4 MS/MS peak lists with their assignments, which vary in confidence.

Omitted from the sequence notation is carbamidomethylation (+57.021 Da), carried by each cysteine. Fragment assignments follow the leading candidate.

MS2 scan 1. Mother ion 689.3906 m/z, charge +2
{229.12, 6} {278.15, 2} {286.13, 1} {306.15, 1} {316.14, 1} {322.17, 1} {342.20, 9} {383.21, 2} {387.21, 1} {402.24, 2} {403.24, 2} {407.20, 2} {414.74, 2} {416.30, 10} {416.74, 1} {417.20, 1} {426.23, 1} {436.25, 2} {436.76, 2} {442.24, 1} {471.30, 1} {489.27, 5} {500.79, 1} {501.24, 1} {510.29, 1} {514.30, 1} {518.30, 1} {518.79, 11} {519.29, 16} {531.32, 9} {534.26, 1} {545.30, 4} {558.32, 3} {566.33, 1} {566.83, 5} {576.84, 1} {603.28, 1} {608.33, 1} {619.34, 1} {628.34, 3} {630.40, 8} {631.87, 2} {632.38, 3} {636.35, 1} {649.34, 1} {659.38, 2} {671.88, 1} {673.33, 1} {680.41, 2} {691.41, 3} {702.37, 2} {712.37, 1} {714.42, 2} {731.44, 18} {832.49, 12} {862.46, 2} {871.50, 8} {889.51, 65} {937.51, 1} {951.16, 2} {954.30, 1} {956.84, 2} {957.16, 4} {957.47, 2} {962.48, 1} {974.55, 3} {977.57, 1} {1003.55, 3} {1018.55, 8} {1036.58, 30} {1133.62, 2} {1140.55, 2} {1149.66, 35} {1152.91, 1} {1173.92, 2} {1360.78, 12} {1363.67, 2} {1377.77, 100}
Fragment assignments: 416.30 (y3 +KLR) | 531.32 (y4 +D) | 630.40 (y5 +V) | 731.44 (y6 +T) | 832.49 (y7 +T) | 416.74 (y7^2) | 889.51 (y8 +G) | 1036.58 (y9 +F) | 518.79 (y9^2) | 1149.66 (y10 +L) | 631.87 (y11^2 +L) | 342.20 (b3 +DLL) | 489.27 (b4 +F) | 962.48 (b9) | 514.30 (y4-NH3) | 714.42 (y6-NH3) | 871.50 (y8-H2O) | 436.25 (y8-H2O^2) | 1018.55 (y9-H2O) | 510.29 (y9-NH3^2) | 566.33 (y10-H2O^2) | 566.83 (y10-NH3^2) | 1377.77 (precursor) | 417.20 (int. TTVD)
Top hit: DLLFGTTVDKLR
ID confidence: toss-up, 50%
Other possibilities: DILFGTTVDKLR, toss-up, 50%
I/L variants: identical fragment masses.
Precursor neutral mass: 1376.767 Da

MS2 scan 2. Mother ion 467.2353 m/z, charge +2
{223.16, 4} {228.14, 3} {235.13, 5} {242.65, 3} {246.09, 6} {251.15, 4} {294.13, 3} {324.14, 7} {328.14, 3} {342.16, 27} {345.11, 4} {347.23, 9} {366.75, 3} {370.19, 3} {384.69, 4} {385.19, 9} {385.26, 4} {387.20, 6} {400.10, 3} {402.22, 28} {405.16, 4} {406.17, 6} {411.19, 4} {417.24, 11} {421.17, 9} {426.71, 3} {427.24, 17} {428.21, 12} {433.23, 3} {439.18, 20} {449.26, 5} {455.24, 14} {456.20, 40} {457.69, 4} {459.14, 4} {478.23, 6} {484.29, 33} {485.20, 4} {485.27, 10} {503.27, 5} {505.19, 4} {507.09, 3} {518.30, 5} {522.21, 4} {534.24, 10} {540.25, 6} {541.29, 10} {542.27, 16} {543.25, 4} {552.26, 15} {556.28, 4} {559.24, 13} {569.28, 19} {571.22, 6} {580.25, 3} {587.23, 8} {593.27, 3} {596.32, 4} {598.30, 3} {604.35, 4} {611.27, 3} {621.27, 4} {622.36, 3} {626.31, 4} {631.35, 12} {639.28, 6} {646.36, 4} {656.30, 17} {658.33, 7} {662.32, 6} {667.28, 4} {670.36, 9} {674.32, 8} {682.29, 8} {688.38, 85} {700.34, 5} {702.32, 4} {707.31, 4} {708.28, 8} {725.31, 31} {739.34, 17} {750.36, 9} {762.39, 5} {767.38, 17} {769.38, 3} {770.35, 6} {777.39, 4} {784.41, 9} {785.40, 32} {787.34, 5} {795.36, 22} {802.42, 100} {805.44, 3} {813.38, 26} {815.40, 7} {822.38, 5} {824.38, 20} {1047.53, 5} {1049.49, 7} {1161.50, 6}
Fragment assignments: 347.23 (y3 +ISK) | 484.29 (y4 +H) | 242.65 (y4^2) | 631.35 (y5 +F) | 688.38 (y6 +G) | 802.42 (y7 +N) | 246.09 (b2 +MN) | 587.23 (b5 +GFH) | 294.13 (b5^2) | 700.34 (b6 +I) | 670.36 (y6-H2O) | 784.41 (y7-H2O) | 785.40 (y7-NH3) | 559.24 (a5) | 342.16 (int. GFH) | 455.24 (int. GFHI) | 456.20 (int. NGFH)
Top hit: MNGFHISK
ID confidence: near certain, 99%
Other possibilities: none close
Modifications: none | Elemental formula: C41H64N12O11S | Bonds covered: 6 of 7 | Precursor neutral mass: 932.456 Da

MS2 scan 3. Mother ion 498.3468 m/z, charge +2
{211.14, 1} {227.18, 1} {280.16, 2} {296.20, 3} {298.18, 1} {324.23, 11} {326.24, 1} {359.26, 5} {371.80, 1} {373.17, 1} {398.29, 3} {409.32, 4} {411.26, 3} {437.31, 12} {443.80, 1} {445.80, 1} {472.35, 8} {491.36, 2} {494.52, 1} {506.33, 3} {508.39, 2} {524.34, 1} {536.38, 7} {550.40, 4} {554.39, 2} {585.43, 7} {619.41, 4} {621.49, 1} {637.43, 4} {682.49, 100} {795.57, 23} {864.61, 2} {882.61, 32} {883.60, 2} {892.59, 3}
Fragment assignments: 359.26 (y3 +IVK) | 472.35 (y4 +L) | 585.43 (y5 +L) | 682.49 (y6 +P) | 795.57 (y7 +I) | 398.29 (y7^2) | 882.61 (y8 +S) | 411.26 (b4) | 524.34 (b5 +L) | 637.43 (b6 +L) | 506.33 (b5-H2O) | 619.41 (b6-H2O) | 211.14 (int. IP) | 227.18 (int. LL) | 298.18 (int. SIP) | 324.23 (int. IPL) | 326.24 (int. LIV) | 437.31 (int. IPLL) | 536.38 (int. PLLIV)
Top hit: ISIPLLIVK
ID confidence: near certain, 99%
Other possibilities: none close
Modifications: none | Elemental formula: C49H90N10O11 | Bonds covered: 6 of 8 | Precursor neutral mass: 994.679 Da

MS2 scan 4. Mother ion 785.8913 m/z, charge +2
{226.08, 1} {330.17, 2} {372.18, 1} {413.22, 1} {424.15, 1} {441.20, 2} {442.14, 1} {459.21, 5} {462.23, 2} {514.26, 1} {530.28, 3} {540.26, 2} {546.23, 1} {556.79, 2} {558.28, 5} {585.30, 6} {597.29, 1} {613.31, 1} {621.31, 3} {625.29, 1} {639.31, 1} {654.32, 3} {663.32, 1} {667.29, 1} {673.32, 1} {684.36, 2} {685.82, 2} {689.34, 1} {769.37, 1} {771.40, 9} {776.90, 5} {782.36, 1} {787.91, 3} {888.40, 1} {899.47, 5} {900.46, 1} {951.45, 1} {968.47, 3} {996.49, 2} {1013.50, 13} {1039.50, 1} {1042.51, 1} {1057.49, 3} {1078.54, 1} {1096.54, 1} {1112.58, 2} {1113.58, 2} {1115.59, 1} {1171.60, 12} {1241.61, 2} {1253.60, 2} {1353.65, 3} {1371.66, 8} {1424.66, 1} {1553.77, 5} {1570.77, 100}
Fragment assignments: 413.22 (y3 +EHK) | 514.26 (y4 +T) | 585.30 (y5 +A) | 684.36 (y6 +V) | 771.40 (y7 +S) | 899.47 (y8 +Q) | 1013.50 (y9 +N) | 1112.58 (y10 +V) | 556.79 (y10^2) | 1241.61 (y11 +E) | 621.31 (y11^2) | 330.17 (b3 +SLE) | 459.21 (b4 +E) | 558.28 (b5 +V) | 1424.66 (b13) | 996.49 (y9-NH3) | 1353.65 (y12-NH3) | 441.20 (b4-H2O) | 540.26 (b5-H2O) | 654.32 (b6-H2O) | 782.36 (b7-H2O) | 968.47 (b9-H2O) | 1039.50 (b10-H2O) | 776.90 (precursor-H2O^2) | 1570.77 (precursor) | 372.18 (int. LEE) | 1113.58 (y10 13C)
Top hit: SLEEVNQSVATEHK
ID confidence: near certain, 99%
Other possibilities: none close
Modifications: none | Elemental formula: C65H107N19O26 | Bonds covered: 10 of 13 | Precursor neutral mass: 1569.768 Da

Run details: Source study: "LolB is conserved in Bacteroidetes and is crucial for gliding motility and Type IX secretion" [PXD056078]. The material is from Flavobacterium johnsoniae. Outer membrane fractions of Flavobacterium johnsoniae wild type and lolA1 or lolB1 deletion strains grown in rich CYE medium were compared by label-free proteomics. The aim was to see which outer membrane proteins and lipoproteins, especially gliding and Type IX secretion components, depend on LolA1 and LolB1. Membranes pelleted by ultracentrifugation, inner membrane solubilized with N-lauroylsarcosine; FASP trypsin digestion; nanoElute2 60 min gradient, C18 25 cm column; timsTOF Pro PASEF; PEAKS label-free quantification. Proteins were subjected to digestion with trypsin. Instrument = timsTOF Pro.